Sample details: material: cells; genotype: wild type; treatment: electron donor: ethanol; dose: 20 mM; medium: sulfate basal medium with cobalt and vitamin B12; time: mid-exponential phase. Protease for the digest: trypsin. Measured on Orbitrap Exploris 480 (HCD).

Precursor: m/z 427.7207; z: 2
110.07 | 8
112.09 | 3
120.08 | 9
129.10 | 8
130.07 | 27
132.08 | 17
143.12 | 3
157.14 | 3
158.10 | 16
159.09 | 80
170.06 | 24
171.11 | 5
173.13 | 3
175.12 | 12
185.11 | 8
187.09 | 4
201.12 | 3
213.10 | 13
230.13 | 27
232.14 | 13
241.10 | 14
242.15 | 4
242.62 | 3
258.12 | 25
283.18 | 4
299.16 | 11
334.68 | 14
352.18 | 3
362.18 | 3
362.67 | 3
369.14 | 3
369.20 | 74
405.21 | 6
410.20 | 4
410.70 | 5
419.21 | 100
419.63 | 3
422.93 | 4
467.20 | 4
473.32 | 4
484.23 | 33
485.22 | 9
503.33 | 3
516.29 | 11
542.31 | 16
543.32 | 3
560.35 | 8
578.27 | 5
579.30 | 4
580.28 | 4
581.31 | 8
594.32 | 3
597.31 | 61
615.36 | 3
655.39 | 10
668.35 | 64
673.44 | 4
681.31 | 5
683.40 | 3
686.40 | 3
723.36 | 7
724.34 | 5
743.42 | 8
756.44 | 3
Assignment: WALDHGR
Certainty: 99%
Modified residues: none
Bond coverage: 6 of 6
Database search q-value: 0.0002
Measured neutral mass: 853.427 Da
Order taken from the database: none
Assigned peaks: [(175.12, "y1"), (232.14, "y2"), (369.20, "y3"), (484.23, "y4"), (242.62, "y4²⁺"), (597.31, "y5"), (299.16, "y5²⁺"), (668.35, "y6"), (334.68, "y6²⁺"), (258.12, "b2"), (352.18, "y3-NH3"), (467.20, "y4-NH3"), (580.28, "y5-NH3"), (230.13, "a2"), (419.21, "prec-NH3²⁺"), (110.07, "imm H"), (112.09, "imm R-NH3"), (159.09, "imm W")]